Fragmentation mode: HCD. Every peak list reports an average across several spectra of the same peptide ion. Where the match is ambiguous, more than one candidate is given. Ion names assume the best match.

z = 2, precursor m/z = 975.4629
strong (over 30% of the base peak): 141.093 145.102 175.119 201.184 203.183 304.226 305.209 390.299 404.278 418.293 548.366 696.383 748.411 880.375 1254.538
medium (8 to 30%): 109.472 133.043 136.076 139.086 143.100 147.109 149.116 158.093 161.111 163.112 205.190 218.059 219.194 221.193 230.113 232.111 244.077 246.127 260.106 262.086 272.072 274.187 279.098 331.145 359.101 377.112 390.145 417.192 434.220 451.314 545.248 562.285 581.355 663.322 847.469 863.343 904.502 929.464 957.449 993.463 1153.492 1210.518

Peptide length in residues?
13 residues in total.

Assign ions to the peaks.
b1 = 418.293; y1 = 175.119; y7 = 880.375; y10 = 1254.538; b3 = 696.383; a1 = 390.299; tag ion = 305.209; y3-17 = 417.192; int(C[Carbamidomethyl]V-28) = 232.111; imm Y = 136.076; imm C(cam) = 133.043; int(TC[Carbamidomethyl]) = 262.086; y8 = 993.463; y4 = 562.285; y5 = 663.322; y2 = 274.187; int(C[Carbamidomethyl]TQ) = 390.145; b2 = 581.355; int(DTC[Carbamidomethyl]-18) = 359.101; y3 = 434.220; y1-17 = 158.093; int(C[Carbamidomethyl]IG) = 331.145; y9 = 1153.492; int(YD) = 279.098; int(TQ) = 230.113; int(GC[Carbamidomethyl]) = 218.059; b5 = 957.449; y4-17 = 545.248; int(DTC[Carbamidomethyl]) = 377.112; a5 = 929.464; y7-17 = 863.343; int(C[Carbamidomethyl]V) = 260.106; int(TC[Carbamidomethyl]-18) = 244.077

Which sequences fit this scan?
{"[iTRAQ8plex]-IYDTC[Carbamidomethyl]IGC[Carbamidomethyl]TQC[Carbamidomethyl]VR": "99%"}

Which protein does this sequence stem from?
Photosystem I iron-sulfur center (psaC, P62090), residues 7 to 19.

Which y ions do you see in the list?
y1, y2, y3, y4, y5, y7, y8, y9 and y10.

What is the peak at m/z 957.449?
At m/z 957.449: b5, corresponding to the first 5 residues (IYDTC), charge 1+.

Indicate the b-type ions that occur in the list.
b1, b2, b3 and b5.